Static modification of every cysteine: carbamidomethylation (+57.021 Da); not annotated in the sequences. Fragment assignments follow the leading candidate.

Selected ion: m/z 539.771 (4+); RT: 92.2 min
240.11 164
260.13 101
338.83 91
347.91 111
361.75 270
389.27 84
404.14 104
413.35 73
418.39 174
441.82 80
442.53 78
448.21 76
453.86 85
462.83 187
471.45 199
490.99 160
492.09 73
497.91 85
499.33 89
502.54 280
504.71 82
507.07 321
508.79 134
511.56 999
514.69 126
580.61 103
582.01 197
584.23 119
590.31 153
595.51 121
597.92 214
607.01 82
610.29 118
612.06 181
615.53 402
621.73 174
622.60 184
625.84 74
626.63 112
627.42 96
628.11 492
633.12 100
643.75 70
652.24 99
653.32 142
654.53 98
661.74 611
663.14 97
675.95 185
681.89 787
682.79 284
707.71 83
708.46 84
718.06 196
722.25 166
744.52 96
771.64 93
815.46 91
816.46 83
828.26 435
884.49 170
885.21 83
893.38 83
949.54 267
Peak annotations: y2+ +KI 260.13, y3+ +E 389.27, y4+ +I 502.54, y5+ +L 615.53, y6+ +E 744.52, y7+ +A 815.46, y10++ +CKF 625.84, y11++ +A 661.74, y12++ +I 718.06, y16+++ 628.11, b3+ +DCH 413.35, b6+ +TAH 722.25, b6++ 361.75, b7++ +I 418.39, b8++ +A 453.86, b10++ +CK 597.92, b11+++ +F 448.21, b13++ +AE 771.64, b14++ +L 828.26, b15++ +I 884.49
Sequence: DCHTAHIACKFAELIEKI, probability 0.99
Chemical formula: C94H150N26O28S2; Calculated mass: 2155.0554 Da; Backbone bonds with an ion: 12 of 17

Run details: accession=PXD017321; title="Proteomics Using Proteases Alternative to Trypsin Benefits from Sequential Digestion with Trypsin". The material is from Schizosaccharomyces pombe OY26. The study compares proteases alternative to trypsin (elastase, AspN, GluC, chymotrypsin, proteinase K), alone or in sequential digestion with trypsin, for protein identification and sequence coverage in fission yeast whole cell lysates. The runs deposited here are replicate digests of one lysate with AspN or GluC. Recorded for this sample: strain: oy26; material: whole cell lysate; extract: in-gel digest with AspN. Proteins were subjected to digestion with Asp-N. Instrument used: LTQ Orbitrap Elite. Fragmentation used: CID. MS2 resolution: low (0.5 m/z tolerance).